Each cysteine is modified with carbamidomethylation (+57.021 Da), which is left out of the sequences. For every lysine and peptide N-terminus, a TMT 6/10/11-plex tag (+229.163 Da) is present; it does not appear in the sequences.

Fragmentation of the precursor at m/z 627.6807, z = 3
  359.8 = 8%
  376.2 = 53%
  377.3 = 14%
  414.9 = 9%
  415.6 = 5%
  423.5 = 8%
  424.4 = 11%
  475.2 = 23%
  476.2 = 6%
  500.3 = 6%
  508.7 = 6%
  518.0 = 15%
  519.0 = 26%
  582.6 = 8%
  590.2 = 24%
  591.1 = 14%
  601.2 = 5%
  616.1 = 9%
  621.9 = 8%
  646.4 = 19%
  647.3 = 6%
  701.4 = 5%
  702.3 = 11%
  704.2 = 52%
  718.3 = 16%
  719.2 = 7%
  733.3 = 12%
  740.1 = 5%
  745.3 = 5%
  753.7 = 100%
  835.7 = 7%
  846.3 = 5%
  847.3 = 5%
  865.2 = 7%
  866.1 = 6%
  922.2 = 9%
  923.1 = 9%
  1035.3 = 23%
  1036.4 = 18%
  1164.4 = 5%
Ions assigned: {"y1": 376.2, "y2": 475.2, "y3": 590.2, "y4": 718.3, "y4++": 359.8, "y5": 846.3, "y5++": 423.5, "y7++": 508.7, "b3": 601.2, "b4": 702.3, "b5": 865.2, "b6": 922.2, "b7": 1035.3, "b7++": 518.0, "b9++": 646.4, "b10++": 704.2, "b11++": 753.7, "y1 isotope": 377.3, "y2 isotope": 476.2, "y4 isotope": 719.2, "b7 isotope": 1036.4}
Top candidate: QGWTYGIQQDVK
Est. probability: 99%
Not ruled out: -
Modifications: only the fixed ones
Monoisotopic mass: 1880.0198 Da
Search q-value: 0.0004

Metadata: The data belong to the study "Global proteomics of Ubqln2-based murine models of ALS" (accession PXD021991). Species in the dataset: Homo sapiens and Mus musculus. Conditions of this sample: material: hippocampus; tmt channels: Ubqln2 knockout and wild type littermates mixed; method: TMT10-plex SPS-MS3, Orbitrap Fusion; fraction: 10. enzyme=trypsin. These are CID spectra. Low-resolution MS/MS; allow 0.5 m/z on fragment masses.